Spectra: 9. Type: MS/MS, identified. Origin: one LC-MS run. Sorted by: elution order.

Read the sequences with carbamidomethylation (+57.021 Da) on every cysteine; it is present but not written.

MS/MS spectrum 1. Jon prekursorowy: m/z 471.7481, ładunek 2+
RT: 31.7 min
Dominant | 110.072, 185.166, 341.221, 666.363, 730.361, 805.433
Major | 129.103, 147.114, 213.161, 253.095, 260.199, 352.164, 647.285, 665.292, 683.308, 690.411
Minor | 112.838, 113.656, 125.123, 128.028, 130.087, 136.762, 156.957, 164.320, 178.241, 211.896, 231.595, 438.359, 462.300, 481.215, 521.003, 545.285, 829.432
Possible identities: {"HDVETTLK": "very high"}
Matched intensity: 44%; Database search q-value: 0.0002; From protein: Myosin-3 (myo-3, P12844)
Peak annotations:
- 110.07: immonium H
- 129.10: y1-H2O
- 130.09: y1-NH3
- 147.11: y1
- 253.10: b2
- 260.20: y2
- 352.16: b3
- 462.30: y4
- 481.22: b4
- 665.29: b6-H2O
- 683.31: b6
- 690.41: y6
- 805.43: y7

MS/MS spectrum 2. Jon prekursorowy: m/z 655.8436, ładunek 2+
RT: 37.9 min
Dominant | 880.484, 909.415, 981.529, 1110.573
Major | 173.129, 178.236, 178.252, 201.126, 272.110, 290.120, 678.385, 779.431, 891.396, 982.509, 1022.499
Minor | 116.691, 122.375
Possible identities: {"VTETTTTTTVTR": "high"}
Matched intensity: 52%; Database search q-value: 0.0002; From protein: AO13 ankyrin (unc-44, Q17343)
Peak annotations:
- 173.13: a2
- 201.13: b2
- 678.39: y6
- 779.43: y7
- 880.48: y8
- 981.53: y9
- 1110.57: y10

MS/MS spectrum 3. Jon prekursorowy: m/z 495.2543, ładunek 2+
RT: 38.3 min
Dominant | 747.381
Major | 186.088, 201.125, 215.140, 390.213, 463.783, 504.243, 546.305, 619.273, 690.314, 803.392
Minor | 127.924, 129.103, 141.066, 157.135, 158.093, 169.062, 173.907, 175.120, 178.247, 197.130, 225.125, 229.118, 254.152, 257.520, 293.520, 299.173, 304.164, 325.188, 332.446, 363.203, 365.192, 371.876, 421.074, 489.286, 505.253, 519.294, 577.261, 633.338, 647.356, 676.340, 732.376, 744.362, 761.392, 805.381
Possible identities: {"ELGGSGVGTGR": "very high"}
Matched intensity: 33%; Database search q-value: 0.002; From protein: Ubiquitin carboxyl-terminal hydrolase 47 (CELE_T05H10.1, Q22240)
Peak annotations:
- 158.09: y1-NH3
- 175.12: y1
- 215.14: a2
- 225.13: b2-H2O
- 365.19: y9-H2O++
- 390.21: y4
- 489.29: y5
- 546.31: y6
- 633.34: y7
- 747.38: y9
Another precursor seems to contribute: ANLADAEER (2+, m/z 494.74): b2 186.09, b3 299.17, y2 304.16, y4 504.24, y5 619.27, y6 690.31, y7 803.39

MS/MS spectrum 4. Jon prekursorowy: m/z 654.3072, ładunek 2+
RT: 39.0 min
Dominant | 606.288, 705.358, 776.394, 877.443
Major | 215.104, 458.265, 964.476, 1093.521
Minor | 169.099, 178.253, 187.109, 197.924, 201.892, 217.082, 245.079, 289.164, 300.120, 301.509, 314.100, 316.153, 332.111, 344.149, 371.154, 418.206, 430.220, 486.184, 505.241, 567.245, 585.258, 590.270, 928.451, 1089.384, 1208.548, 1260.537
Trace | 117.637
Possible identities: {"VDESTAVTSENR": "very high"}
Matched intensity: 83%; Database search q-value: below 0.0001; From protein: Nucleolar protein 16 (CELE_F49E2.5, A0A4V0IKJ7)
Peak annotations:
- 187.11: a2
- 215.10: b2
- 217.08: ES internal
- 245.08: DE internal
- 289.16: y2
- 314.10: DES-H2O internal
- 316.15: a3
- 332.11: DES internal
- 344.15: b3
- 418.21: y3
- 430.22: y8-H2O++
- 505.24: y4
- 585.26: b6-H2O
- 606.29: y5
- 705.36: y6
- 776.39: y7
- 877.44: y8
- 964.48: y9
- 1093.52: y10
- 1208.55: y11

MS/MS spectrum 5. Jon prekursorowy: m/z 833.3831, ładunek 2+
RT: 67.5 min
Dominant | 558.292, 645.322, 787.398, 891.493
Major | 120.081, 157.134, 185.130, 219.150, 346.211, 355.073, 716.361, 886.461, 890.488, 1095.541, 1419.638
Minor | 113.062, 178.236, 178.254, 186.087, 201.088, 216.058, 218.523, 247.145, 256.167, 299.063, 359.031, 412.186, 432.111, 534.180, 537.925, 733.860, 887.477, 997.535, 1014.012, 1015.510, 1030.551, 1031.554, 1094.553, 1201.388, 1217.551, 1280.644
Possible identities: {"VFSDSDEVAASPDAQK": "very high"}
Matched intensity: 45%; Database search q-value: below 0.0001; From protein: DUF2013 domain-containing protein (CELE_F41G3.6, Q20287)
Peak annotations:
- 120.08: immonium F
- 219.15: a2
- 247.15: b2
- 346.21: y3
- 412.19: PDAQ internal
- 558.29: y5
- 645.32: y6
- 716.36: y7
- 787.40: y8
- 886.46: y9
- 1015.51: y10
- 1419.64: y14

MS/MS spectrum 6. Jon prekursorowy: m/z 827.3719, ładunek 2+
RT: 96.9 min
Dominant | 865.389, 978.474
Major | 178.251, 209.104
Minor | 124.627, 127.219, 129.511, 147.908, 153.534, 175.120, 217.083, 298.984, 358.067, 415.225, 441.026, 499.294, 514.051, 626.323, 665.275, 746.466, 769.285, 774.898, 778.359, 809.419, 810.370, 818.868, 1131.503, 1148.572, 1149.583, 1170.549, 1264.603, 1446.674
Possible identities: {"TDSSDGLISLCSNER": "very high"}
Matched intensity: 50%; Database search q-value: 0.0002; From protein: N-acetyltransferase domain-containing protein (anat-1, G5EDH7)
Peak annotations:
- 175.12: y1
- 217.08: b2
- 665.28: y5
- 778.36: y6
- 818.87: parent-NH3++
- 865.39: y7
- 978.47: y8
- 1131.50: b11-H2O
- 1148.57: y10
- 1149.58: y10 isotope

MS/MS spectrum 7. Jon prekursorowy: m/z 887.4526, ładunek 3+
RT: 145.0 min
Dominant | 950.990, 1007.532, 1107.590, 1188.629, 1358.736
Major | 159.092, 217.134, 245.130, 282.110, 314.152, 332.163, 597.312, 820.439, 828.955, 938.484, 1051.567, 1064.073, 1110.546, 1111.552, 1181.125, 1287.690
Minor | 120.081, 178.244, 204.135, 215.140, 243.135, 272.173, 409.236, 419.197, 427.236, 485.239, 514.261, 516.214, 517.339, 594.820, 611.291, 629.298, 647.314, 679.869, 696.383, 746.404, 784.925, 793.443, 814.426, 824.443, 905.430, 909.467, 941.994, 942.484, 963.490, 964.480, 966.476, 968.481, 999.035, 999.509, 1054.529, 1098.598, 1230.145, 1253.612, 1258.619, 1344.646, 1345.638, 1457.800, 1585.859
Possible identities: {"DSPFSLLEDAQVAVHLNQVSTHPR": "very high"}
Matched intensity: 72%; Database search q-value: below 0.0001; From protein: Proteasome subunit alpha type-1 (pas-6, O44156)
Peak annotations:
- 120.08: immonium F
- 215.14: LE-CO internal
- 217.13: PF-CO internal
- 243.14: LE internal
- 245.13: PF internal
- 272.17: y2
- 282.11: b3-H2O
- 314.15: SPF-H2O internal
- 332.16: SPF internal
- 409.24: y3
- 419.20: SPFS internal
- 516.21: b5-H2O
- 594.82: y10++
- 597.31: y5
- 629.30: b6-H2O
- 679.87: y12++
- 696.38: y6
- 784.93: y14-NH3++
- 793.44: y14++
- 820.44: y15-NH3++
- 824.44: y7
- 828.96: y15++
- 938.48: y8
- 942.48: y17-NH3++
- 950.99: y17++
- 1007.53: y18++
- 1051.57: y9
- 1064.07: y19++
- 1107.59: y20++
- 1181.13: y21++
- 1188.63: y10
- 1287.69: y11
- 1358.74: y12
- 1457.80: y13
- 1585.86: y14

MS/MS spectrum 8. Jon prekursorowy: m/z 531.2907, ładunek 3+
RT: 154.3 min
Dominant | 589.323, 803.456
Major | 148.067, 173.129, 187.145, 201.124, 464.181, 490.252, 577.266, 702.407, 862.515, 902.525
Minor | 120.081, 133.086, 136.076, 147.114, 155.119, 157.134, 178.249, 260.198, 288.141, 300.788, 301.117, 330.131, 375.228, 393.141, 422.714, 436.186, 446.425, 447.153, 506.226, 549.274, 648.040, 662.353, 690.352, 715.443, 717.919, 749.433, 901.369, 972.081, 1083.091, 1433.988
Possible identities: {"IANDYIVTLVDDLK": "very high"}
Matched intensity: 63%; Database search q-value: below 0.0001; From protein: Uncharacterized helicase C28H8.3 (C28H8.3, Q09475)
Peak annotations:
- 136.08: immonium Y
- 147.11: y1
- 157.13: a2
- 173.13: VT-CO internal
- 201.12: VT internal
- 260.20: y2
- 301.12: AND internal
- 330.13: VDD internal
- 375.23: y3
- 393.14: NDY internal
- 464.18: ANDY internal
- 490.25: y4
- 506.23: NDYI internal
- 549.27: a5
- 577.27: b5
- 589.32: y5
- 662.35: a6
- 690.35: b6
- 702.41: y6
- 803.46: y7
- 902.53: y8

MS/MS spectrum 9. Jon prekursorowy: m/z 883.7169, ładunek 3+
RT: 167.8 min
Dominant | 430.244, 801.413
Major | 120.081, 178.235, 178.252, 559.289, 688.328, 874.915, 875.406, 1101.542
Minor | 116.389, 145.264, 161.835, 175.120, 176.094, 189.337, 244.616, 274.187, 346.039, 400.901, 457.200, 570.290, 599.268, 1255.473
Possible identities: {"TDGYDCGDAVAEFFSNVLEEPGTR": "high"}
Matched intensity: 48%; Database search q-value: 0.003; From protein: MOSC domain-containing protein (CELE_F56A11.5, U4PC34)
Peak annotations:
- 120.08: immonium F
- 175.12: y1
- 430.24: y4
- 559.29: y5
- 688.33: y6
- 801.41: y7
- 1101.54: y10

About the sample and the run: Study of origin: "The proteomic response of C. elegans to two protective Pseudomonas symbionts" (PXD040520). organism=Caenorhabditis elegans. Conditions of this sample: material: whole body; genotype: wild type; treatment: Pseudomonas lurida MYb11; time: 12 h post L4 (young adult); medium: peptone-free medium plates. The enzyme used for digestion was trypsin. The instrument in this experiment was Orbitrap Fusion Lumos; ions were fragmented by HCD.